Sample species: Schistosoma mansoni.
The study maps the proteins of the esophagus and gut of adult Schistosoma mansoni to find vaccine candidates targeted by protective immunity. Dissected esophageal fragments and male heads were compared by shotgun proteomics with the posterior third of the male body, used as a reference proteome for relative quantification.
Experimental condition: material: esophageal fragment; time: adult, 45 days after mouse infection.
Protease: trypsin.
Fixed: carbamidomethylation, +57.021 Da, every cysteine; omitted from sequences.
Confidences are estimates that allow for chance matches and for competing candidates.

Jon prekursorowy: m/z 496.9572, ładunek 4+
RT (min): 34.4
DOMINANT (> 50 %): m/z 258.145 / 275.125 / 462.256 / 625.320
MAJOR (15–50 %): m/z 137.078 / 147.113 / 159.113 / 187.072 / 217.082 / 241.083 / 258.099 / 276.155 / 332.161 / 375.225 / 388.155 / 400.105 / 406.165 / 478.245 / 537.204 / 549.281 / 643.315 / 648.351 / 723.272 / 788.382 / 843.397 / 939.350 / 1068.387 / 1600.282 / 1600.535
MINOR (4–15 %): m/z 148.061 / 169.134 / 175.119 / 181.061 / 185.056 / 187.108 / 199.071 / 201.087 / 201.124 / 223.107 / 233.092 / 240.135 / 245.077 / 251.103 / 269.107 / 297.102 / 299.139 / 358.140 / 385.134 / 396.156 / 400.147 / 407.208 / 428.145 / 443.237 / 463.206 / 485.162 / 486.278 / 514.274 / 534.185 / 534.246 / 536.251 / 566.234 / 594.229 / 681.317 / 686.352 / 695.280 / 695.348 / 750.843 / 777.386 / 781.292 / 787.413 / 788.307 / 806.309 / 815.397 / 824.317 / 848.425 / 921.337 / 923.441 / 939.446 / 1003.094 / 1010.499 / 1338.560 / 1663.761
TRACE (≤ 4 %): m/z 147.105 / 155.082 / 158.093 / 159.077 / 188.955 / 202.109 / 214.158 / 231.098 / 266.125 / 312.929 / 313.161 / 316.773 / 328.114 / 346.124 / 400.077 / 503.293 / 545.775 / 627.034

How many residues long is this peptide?
Length: 16 residues.

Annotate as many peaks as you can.
m/z 147.11: y1
m/z 159.08: int(GE-28)
m/z 159.11: int(SV-28)
m/z 187.07: int(GE)
m/z 187.11: int(SV)
m/z 199.07: int(TD-18)
m/z 217.08: int(TD)
m/z 223.11: int(YS-28)
m/z 231.10: int(ET)
m/z 233.09: int(YS-18)
m/z 245.08: int(DE)
m/z 251.10: int(YS)
m/z 258.15: y2-18
m/z 269.11: b4(2+)
m/z 275.13: b2
m/z 276.16: y2
m/z 313.16: y5(2+)
m/z 328.11: int(ETD-18)
m/z 346.12: int(ETD)
m/z 375.23: y3
m/z 388.16: b3-18
m/z 400.15: int(HMM)
m/z 406.17: b3
m/z 462.26: y4
m/z 537.20: b4
m/z 566.23: a5
m/z 594.23: b5
m/z 625.32: y5
m/z 695.28: a6
m/z 723.27: b6
m/z 788.38: y6
m/z 806.31: b7-18
m/z 824.32: b7
m/z 921.34: b8-18
m/z 939.35: b8
m/z 1068.39: b9

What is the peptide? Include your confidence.
HHMMGETDEEYYSVEK
Conf.: 99%
Other contenders: n/a

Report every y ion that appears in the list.
y1, y2, y3, y4, y5 and y6.

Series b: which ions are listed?
b2, b3, b4, b5, b6, b7, b8 and b9.

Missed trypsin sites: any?
Zero.